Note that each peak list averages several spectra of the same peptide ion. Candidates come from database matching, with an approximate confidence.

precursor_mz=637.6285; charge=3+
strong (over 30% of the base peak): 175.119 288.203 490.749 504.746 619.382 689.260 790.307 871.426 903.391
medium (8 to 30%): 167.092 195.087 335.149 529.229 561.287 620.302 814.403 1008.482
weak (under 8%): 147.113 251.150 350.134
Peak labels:
m/z 175.119: y1 +R
m/z 335.149: y2 +C(cam)
m/z 529.229: y4 +GH
m/z 689.260: y5 +C(cam)
m/z 790.307: y6 +T
m/z 903.391: y7 +I
m/z 814.403: b8
m/z 871.426: b9 +G
m/z 1008.482: b10 +H
m/z 504.746: b10++
m/z 561.287: b11++ +I
m/z 167.092: GH-CO internal
m/z 195.087: GH internal
m/z 251.150: HI internal
Possible peptides: {"IGDRVSGEGHITC(cam)GHC(cam)R": 0.99}
Modified residues: carbamidomethylation on C13 and carbamidomethylation on C16
Elemental formula: C75H123N29O26S2
Monoisotopic mass: 1909.8635 Da
Cleavages seen: 8 of 16
Source protein: L-threonine 3-dehydrogenase (tdh, P07913)
Location: 81-97
Organism: Escherichia coli
Order not fixed by the main ion series: I1-E8, G14-H15

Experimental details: Taxonomy: Escherichia coli. Fragmentation type: HCD.